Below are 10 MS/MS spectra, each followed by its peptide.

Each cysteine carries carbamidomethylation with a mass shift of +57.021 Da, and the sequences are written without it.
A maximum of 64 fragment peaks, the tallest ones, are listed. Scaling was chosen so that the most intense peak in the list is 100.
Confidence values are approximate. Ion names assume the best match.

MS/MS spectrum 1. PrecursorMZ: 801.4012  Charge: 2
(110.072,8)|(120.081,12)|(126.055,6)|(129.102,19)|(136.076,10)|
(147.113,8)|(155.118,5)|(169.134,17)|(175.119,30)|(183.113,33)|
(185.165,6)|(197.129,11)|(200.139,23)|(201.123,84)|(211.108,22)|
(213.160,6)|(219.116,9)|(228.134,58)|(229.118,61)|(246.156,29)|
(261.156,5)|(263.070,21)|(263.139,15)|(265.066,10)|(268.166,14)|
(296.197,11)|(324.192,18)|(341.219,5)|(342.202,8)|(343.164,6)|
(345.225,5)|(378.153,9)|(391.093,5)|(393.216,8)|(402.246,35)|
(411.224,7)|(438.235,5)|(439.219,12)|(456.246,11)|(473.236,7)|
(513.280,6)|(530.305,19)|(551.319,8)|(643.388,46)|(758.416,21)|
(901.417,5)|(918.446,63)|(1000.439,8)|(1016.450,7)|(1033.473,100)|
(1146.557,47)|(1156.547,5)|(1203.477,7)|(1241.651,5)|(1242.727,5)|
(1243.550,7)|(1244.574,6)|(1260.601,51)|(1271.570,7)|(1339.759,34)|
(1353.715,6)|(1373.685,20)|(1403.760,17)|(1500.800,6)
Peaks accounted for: 175.119 is y1 +R, 246.156 is y2 +A, 345.225 is y3 +V, 402.246 is y4 +G, 530.305 is y5 +Q, 643.388 is y6 +L, 758.416 is y7 +D, 918.446 is y8 +C, 1033.473 is y9 +D, 1146.557 is y10 +L, 1260.601 is y11 +N, 1373.685 is y12 +L, 229.118 is b2 +EV, 342.202 is b3 +L, 456.246 is b4 +N, 513.280 is y5-NH3, 901.417 is y8-NH3, 1016.450 is y9-NH3, 211.108 is b2-H2O, 324.192 is b3-H2O, 438.235 is b4-H2O, 439.219 is b4-NH3, 551.319 is b5-H2O, 201.123 is a2, 185.165 is int. VL-CO, 200.139 is int. LN-CO, 213.160 is int. VL, 228.134 is int. LN, 341.219 is int. LNL, 343.164 is int. NLD, 391.093 is int. DCD
Assignment: EVLNLDCDLQGVAR
ID confidence: 0.99
Mods: only the fixed ones | Molecular formula: C66H112N20O24S | Precursor mass error: -0.0 ppm | Matched intensity: 70% | Bond coverage: 12 of 13

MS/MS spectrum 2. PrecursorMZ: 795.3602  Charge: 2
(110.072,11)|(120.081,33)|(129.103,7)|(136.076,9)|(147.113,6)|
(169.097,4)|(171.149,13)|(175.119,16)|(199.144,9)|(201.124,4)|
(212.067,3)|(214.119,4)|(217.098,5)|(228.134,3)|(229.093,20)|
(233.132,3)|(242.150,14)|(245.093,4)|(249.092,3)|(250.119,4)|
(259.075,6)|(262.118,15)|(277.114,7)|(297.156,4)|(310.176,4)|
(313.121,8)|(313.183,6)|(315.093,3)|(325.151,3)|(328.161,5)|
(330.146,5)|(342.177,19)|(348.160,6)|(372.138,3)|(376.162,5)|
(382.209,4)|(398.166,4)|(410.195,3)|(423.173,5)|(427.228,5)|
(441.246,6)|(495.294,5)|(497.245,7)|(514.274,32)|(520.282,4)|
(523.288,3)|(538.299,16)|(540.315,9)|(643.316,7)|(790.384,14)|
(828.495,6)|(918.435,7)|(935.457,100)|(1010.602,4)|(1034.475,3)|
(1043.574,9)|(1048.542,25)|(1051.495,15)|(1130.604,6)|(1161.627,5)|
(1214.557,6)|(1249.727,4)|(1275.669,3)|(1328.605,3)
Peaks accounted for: 175.119 is y1 +R, 514.274 is y4 +PNQ, 643.316 is y5 +E, 790.384 is y6 +F, 1051.495 is y8 +NF, 1214.557 is y9 +Y, 1328.605 is y10 +N, 262.118 is b2 +FN, 376.162 is b3 +N, 497.245 is y4-NH3, 1034.475 is y8-NH3, 245.093 is b2-NH3, 120.081 is imm F, 136.076 is imm Y
Assignment: FNNYNFFEPNQR
ID confidence: 0.99
Mods: none | Molecular formula: C73H96N20O21 | Precursor mass error: -0.0 ppm | Matched intensity: 28% | Bond coverage: 7 of 11

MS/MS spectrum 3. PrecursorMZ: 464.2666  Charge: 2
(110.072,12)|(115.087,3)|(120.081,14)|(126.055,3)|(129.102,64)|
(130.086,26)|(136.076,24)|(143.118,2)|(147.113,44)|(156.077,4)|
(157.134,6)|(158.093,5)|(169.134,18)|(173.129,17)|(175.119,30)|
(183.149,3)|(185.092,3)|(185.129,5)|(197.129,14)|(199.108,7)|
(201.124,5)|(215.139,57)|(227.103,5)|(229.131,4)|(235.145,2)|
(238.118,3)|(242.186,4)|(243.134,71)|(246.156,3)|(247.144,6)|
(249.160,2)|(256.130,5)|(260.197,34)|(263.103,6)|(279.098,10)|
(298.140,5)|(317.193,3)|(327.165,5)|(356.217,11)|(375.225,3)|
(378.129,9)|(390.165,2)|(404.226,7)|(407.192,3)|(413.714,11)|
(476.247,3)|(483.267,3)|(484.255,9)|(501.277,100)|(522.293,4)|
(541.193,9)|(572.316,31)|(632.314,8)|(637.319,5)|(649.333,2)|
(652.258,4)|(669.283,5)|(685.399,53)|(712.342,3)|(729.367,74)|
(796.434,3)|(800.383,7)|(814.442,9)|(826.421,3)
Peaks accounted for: 175.119 is y1 +R, 246.156 is y2 +A, 317.193 is y3 +A, 404.226 is y4 +S, 501.277 is y5 +P, 572.316 is y6 +A, 685.399 is y7 +L, 814.442 is y8 +E, 243.134 is b2 +LE, 356.217 is b3 +L, 158.093 is y1-NH3, 229.131 is y2-NH3, 483.267 is y5-H2O, 484.255 is y5-NH3, 796.434 is y8-H2O, 215.139 is a2, 157.134 is int. LA-CO, 185.092 is int. PS, 185.129 is int. LA, 238.118 is int. APS-H2O, 256.130 is int. APS, 327.165 is int. APSA
Assignment: LELAPSAAR
ID confidence: 0.99
Mods: none | Molecular formula: C40H70N12O13 | Precursor mass error: +0.1 ppm | Matched intensity: 46% | Bond coverage: 8 of 8

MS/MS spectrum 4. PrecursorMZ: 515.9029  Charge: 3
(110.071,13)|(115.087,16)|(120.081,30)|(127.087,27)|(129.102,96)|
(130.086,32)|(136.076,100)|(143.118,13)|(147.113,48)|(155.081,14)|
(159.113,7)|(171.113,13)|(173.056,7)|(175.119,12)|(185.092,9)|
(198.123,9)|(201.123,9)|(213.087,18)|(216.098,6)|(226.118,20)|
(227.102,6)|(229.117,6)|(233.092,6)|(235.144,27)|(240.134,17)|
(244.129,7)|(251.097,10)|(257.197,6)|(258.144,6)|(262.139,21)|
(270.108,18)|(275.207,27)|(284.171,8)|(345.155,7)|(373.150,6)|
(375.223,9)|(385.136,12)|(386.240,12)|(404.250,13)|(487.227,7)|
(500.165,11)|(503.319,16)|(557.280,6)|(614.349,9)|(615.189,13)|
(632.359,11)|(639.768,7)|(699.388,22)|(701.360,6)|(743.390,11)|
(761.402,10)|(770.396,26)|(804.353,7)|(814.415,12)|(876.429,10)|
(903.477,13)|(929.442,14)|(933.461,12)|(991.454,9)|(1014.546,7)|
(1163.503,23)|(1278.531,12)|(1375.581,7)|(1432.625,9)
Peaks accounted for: 147.113 is y1 +K, 275.207 is y2 +K, 404.250 is y3 +E, 503.319 is y4 +V, 632.359 is y5 +E, 761.402 is y6 +E, 876.429 is y7 +D, 991.454 is y8 +D, 1163.503 is y10 +GD, 1278.531 is y11 +D, 639.768 is y11²⁺, 1375.581 is y12 +P, 171.113 is b2 +LG, 129.102 is y1-H2O, 130.086 is y1-NH3, 257.197 is y2-H2O, 386.240 is y3-H2O, 614.349 is y5-H2O, 743.390 is y6-H2O, 487.227 is y8-H2O²⁺, 143.118 is a2, 270.108 is int. GPD, 385.136 is int. PDGD, 500.165 is int. PDGDD, 615.189 is int. PDGDDD
Assignment: LGPDGDDDEEVEKK
ID confidence: 0.99
Mods: none | Molecular formula: C63H100N16O29 | Precursor mass error: +1.7 ppm | Matched intensity: 44% | Bond coverage: 11 of 13

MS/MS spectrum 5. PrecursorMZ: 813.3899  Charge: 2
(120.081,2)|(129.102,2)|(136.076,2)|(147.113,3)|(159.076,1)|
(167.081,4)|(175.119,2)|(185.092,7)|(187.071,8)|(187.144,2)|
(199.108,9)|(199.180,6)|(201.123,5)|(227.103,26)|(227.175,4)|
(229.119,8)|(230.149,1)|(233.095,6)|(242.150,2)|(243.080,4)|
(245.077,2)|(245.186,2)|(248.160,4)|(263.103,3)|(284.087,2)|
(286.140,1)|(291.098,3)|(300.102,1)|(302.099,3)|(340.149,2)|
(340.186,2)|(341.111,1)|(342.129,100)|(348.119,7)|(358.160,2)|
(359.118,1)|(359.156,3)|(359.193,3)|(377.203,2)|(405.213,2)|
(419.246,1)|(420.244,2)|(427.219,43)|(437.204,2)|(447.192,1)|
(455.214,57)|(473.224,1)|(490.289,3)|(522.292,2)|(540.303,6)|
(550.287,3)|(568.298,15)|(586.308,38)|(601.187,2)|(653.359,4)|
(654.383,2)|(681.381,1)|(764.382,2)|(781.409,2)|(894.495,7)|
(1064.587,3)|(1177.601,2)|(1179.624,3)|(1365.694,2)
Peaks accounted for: 147.113 is y1 +K, 248.160 is y2 +T, 377.203 is y3 +E, 490.289 is y4 +L, 781.409 is y6 +QY, 894.495 is y7 +L, 1179.624 is y10 +DGI, 1365.694 is y12 +GE, 129.102 is y1-H2O, 230.149 is y2-H2O, 359.193 is y3-H2O, 764.382 is y6-NH3, 243.080 is b2-H2O, 300.102 is b3-H2O, 601.187 is b6-H2O, 233.095 is a2, 136.076 is imm Y
Assignment: EMGEDGILQYLETK
ID confidence: 0.90
Mods: none | Molecular formula: C70H112N16O26S | Precursor mass error: -0.1 ppm | Matched intensity: 11% | Bond coverage: 8 of 13

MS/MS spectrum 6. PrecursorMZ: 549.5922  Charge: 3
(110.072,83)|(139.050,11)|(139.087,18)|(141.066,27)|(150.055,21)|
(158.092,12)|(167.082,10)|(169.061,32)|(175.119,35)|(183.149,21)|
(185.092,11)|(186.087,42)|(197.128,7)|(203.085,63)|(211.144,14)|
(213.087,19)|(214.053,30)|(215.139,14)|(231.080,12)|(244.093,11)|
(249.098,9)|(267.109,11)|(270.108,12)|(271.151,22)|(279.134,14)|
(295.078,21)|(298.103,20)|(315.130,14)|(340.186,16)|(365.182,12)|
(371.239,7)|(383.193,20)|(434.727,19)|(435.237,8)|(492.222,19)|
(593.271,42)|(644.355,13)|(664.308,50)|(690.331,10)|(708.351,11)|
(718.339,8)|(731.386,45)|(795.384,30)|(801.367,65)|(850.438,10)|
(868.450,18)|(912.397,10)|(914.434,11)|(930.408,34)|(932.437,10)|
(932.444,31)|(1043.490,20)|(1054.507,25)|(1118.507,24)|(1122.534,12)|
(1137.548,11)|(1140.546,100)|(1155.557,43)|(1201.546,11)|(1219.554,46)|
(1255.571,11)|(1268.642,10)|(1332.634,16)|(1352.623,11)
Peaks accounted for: 175.119 is y1 +R, 435.237 is y3 +M(+15.99)L, 708.351 is y5 +CI, 795.384 is y6 +S, 932.444 is y7 +H, 1118.507 is y9 +GE, 1219.554 is y10 +T, 1332.634 is y11 +L, 186.087 is b2 +AN, 315.130 is b3 +E, 371.239 is y3-CH4SO, 644.355 is y5-CH4SO, 731.386 is y6-CH4SO, 868.450 is y7-CH4SO, 914.434 is y7-H2O, 1054.507 is y9-CH4SO, 1155.557 is y10-CH4SO, 1201.546 is y10-H2O, 1268.642 is y11-CH4SO, 169.061 is b2-NH3, 298.103 is b3-NH3, 158.092 is a2, 110.072 is imm H
Assignment: ANELTGEHSCIM(+15.99)LR
ID confidence: 0.99
Mods: oxidation on M12 | Molecular formula: C66H111N21O24S2 | Precursor mass error: -0.3 ppm | Matched intensity: 40% | Bond coverage: 9 of 13

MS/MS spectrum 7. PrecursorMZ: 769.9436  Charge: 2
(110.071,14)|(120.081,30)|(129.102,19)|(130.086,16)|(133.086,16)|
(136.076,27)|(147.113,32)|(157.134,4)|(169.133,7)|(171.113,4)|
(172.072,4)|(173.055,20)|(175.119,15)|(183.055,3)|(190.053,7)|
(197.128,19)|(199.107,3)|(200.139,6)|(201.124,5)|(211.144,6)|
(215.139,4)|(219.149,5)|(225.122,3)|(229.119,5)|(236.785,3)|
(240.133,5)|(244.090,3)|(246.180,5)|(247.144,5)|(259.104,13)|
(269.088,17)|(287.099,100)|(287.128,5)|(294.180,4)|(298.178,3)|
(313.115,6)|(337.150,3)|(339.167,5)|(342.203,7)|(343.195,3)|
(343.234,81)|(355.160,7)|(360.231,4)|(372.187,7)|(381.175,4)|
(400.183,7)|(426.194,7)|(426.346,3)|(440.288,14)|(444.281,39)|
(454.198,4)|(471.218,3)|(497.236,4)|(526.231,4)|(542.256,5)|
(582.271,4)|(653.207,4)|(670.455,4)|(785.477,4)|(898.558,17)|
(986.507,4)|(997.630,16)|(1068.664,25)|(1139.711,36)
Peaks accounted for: 147.113 is y1 +K, 246.180 is y2 +V, 343.234 is y3 +P, 444.281 is y4 +T, 670.455 is y6 +LL, 785.477 is y7 +D, 898.558 is y8 +L, 997.630 is y9 +V, 1068.664 is y10 +A, 1139.711 is y11 +A, 173.055 is b2 +DG, 287.099 is b3 +N, 400.183 is b4 +I, 471.218 is b5 +A, 542.256 is b6 +A, 129.102 is y1-H2O, 130.086 is y1-NH3, 269.088 is b3-H2O, 454.198 is b5-NH3, 259.104 is a3, 372.187 is a4, 169.133 is int. PV-CO, 171.113 is int. AV, 172.072 is int. GN, 197.128 is int. PV, 199.107 is int. TP, 201.124 is int. LD-CO, 215.139 is int. LT, 229.119 is int. LD, 298.178 is int. TPV, 342.203 is int. LDL
Assignment: DGNIAAVLDLLTPVK
ID confidence: 0.99
Mods: none | Molecular formula: C69H119N17O22 | Precursor mass error: +0.7 ppm | Matched intensity: 69% | Bond coverage: 12 of 14

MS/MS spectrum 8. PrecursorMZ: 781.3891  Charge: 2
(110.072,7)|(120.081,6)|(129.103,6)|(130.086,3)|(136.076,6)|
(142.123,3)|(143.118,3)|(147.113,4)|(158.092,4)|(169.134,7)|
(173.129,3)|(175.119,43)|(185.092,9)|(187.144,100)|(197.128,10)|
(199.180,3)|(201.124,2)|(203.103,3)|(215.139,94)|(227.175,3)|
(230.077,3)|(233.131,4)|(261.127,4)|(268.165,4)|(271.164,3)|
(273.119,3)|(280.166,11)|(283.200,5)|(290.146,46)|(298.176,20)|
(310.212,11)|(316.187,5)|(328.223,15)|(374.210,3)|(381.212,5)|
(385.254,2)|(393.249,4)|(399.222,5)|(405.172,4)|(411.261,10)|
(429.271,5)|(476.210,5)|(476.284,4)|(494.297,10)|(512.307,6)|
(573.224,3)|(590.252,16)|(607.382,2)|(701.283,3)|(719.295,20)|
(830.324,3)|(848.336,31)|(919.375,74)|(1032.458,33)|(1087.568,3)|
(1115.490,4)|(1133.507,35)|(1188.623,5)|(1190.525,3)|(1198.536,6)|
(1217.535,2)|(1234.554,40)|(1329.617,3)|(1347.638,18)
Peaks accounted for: 175.119 is y1 +R, 290.146 is y2 +D, 405.172 is y3 +D, 476.210 is y4 +A, 590.252 is y5 +N, 719.295 is y6 +E, 848.336 is y7 +E, 919.375 is y8 +A, 1032.458 is y9 +L, 1133.507 is y10 +T, 1234.554 is y11 +T, 1347.638 is y12 +L, 215.139 is b2 +TL, 328.223 is b3 +L, 429.271 is b4 +T, 158.092 is y1-NH3, 273.119 is y2-NH3, 573.224 is y5-NH3, 701.283 is y6-H2O, 830.324 is y7-H2O, 1115.490 is y10-H2O, 1217.535 is y11-NH3, 1329.617 is y12-H2O, 197.128 is b2-H2O, 310.212 is b3-H2O, 411.261 is b4-H2O, 512.307 is b5-H2O, 187.144 is a2, 185.092 is int. TT-H2O, 199.180 is int. LL-CO, 203.103 is int. TT, 227.175 is int. LL, 298.176 is int. LTT-H2O, 316.187 is int. LTT
Assignment: TLLTTLAEENADDR
ID confidence: 0.99
Mods: none | Molecular formula: C64H108N18O27 | Precursor mass error: +0.3 ppm | Matched intensity: 84% | Bond coverage: 12 of 13

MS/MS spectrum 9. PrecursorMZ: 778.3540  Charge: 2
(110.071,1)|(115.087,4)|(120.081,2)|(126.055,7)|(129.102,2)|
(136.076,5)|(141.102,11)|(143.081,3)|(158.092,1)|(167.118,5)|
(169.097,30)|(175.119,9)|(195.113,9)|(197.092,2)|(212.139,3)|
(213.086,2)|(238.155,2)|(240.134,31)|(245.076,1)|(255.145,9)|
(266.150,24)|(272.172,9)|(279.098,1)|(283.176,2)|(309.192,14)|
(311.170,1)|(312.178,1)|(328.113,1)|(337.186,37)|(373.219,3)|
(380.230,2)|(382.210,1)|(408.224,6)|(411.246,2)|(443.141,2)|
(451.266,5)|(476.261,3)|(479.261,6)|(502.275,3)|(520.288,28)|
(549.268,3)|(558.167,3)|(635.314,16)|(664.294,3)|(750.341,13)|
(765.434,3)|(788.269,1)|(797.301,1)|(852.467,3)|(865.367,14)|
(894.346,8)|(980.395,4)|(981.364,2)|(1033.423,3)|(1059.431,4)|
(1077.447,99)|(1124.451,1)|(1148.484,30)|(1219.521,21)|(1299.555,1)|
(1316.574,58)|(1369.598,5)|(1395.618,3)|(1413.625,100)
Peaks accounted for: 175.119 is y1 +R, 272.172 is y2 +P, 373.219 is y3 +T, 520.288 is y4 +F, 635.314 is y5 +D, 750.341 is y6 +D, 865.367 is y7 +D, 980.395 is y8 +D, 1077.447 is y9 +P, 1148.484 is y10 +A, 1219.521 is y11 +A, 1316.574 is y12 +P, 1413.625 is y13 +P, 143.081 is b2 +AA, 240.134 is b3 +P, 337.186 is b4 +P, 408.224 is b5 +A, 479.261 is b6 +A, 158.092 is y1-NH3, 255.145 is y2-NH3, 502.275 is y4-H2O, 1059.431 is y9-H2O, 1299.555 is y12-NH3, 1395.618 is y13-H2O, 115.087 is a2, 212.139 is a3, 309.192 is a4, 380.230 is a5, 451.266 is a6, 141.102 is int. AP-CO, 167.118 is int. PP-CO, 169.097 is int. AP, 195.113 is int. PP, 213.086 is int. PD, 266.150 is int. APP, 328.113 is int. PDD, 443.141 is int. PDDD, 549.268 is int. PPAAPD, 558.167 is int. PDDDD, 120.081 is imm F
Assignment: AAPPAAPDDDDFTPR
ID confidence: 0.99
Mods: none | Molecular formula: C67H98N18O25 | Precursor mass error: -1.0 ppm | Matched intensity: 91% | Bond coverage: 13 of 14

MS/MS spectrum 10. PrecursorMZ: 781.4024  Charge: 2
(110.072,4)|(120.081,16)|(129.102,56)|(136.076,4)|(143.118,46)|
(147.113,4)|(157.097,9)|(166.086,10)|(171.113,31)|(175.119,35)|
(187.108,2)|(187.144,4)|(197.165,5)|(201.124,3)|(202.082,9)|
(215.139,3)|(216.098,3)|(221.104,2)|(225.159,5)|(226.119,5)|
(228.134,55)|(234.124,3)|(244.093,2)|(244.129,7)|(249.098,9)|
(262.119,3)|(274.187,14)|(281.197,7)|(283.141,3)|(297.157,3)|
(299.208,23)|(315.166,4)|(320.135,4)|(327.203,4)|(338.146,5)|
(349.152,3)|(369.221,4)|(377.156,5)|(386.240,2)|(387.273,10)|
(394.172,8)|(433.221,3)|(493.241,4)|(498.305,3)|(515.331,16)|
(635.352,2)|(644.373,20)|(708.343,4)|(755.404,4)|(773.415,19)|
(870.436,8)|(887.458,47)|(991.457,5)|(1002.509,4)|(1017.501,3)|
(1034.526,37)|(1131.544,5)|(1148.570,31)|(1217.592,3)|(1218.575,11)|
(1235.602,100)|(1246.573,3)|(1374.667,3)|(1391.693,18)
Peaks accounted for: 175.119 is y1 +R, 274.187 is y2 +V, 387.273 is y3 +L, 515.331 is y4 +Q, 644.373 is y5 +E, 773.415 is y6 +E, 887.458 is y7 +N, 1034.526 is y8 +F, 1148.570 is y9 +N, 1235.602 is y10 +S, 1391.693 is y12 +GV, 171.113 is b2 +GI, 228.134 is b3 +G, 327.203 is b4 +V, 498.305 is y4-NH3, 755.404 is y6-H2O, 870.436 is y7-NH3, 1017.501 is y8-NH3, 1131.544 is y9-NH3, 1217.592 is y10-H2O, 1218.575 is y10-NH3, 1374.667 is y12-NH3, 143.118 is a2, 299.208 is a4, 129.102 is int. GV-CO, 157.097 is int. GV, 187.108 is int. VS, 202.082 is int. SN, 216.098 is int. NE-CO, 226.119 is int. GVS-H2O, 234.124 is int. NF-CO, 244.093 is int. NE, 244.129 is int. GVS, 262.119 is int. NF, 349.152 is int. SNF, 120.081 is imm F
Assignment: GIGVSNFNEEQLVR
ID confidence: 0.99
Mods: none | Molecular formula: C67H108N20O23 | Precursor mass error: +0.4 ppm | Matched intensity: 85% | Bond coverage: 12 of 13

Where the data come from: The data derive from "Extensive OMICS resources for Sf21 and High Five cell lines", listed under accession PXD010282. Organisms in this study: Spodoptera frugiperda and Trichoplusia ni. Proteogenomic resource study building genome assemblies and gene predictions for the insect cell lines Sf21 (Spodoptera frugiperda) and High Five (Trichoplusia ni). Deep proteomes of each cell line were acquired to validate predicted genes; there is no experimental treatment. Proteins were subjected to digestion with trypsin. Fragment peaks have been charge-reduced to 1+ wherever their charge could be determined.